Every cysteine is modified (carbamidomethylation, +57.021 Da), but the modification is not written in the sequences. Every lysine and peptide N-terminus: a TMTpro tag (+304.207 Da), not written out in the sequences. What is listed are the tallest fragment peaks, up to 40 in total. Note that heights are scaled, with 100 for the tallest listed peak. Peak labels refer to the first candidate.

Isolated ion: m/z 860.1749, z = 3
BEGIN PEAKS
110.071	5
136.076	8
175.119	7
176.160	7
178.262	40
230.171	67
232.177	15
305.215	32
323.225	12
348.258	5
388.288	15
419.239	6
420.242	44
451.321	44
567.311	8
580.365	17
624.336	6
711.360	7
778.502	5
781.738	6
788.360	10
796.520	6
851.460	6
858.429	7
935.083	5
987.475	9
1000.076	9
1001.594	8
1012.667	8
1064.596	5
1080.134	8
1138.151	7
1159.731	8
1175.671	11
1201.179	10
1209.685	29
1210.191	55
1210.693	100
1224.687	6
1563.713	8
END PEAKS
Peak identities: y1 +K at 451.321; y2 +E at 580.365; y3 +K at 1012.667; y4 +F at 1159.731; y5 2+ +K at 796.520; y10 2+ at 1080.134; b1 +D at 420.242; b2 +F at 567.311; b3 +G at 624.336; b4 +S at 711.360; b5 +F at 858.429; b6 +E at 987.475; b9 2+ +KFK at 1000.076; b10 2+ +E at 1064.596; intact tag at 305.215
Peptide call: DFGSFEKFKEK, probability 0.99
PTMs: only the fixed ones
Calculated mass: 2577.4949 Da
Taxon: Mus musculus
Measured neutral mass: 2577.503 Da

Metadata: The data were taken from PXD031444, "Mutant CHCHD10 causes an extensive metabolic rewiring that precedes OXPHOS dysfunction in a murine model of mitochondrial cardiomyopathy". The sample material stems from Mus musculus. Recorded for this sample: material: heart. Protease used: trypsin. MS instrument: Orbitrap Fusion Lumos | fragmentation: HCD.